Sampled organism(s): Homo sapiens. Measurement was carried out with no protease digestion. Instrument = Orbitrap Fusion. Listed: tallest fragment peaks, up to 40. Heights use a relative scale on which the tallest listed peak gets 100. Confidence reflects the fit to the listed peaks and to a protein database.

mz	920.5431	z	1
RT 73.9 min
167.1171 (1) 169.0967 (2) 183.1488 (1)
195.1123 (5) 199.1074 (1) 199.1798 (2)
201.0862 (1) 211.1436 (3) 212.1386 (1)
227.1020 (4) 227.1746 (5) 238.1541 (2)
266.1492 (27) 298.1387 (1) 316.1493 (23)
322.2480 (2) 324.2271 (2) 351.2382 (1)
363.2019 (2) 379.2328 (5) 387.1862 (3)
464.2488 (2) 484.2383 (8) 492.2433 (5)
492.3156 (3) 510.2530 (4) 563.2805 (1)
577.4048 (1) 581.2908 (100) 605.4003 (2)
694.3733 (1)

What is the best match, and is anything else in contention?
{"LLLPPAPEA": "99%"}

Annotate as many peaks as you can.
581.2908 = y6, 266.1492 = int. PPA, 316.1493 = y3, 484.2383 = y5, 195.1123 = int. PP, 379.2328 = int. LPPA, 492.2433 = int. PPAPE, 227.1746 = b2, 227.1020 = int. PE, 211.1436 = int. LP, 387.1862 = y4, 199.1798 = a2, 324.2271 = int. LLP, 169.0967 = int. PA, 363.2019 = int. PPAP, 605.4003 = b6, 298.1387 = y3-H2O, 199.1074 = int. PE-CO, 694.3733 = y7, 577.4048 = a6, 183.1488 = int. LP-CO, 563.2805 = y6-H2O, 167.1171 = int. PP-CO, 201.0862 = y2-H2O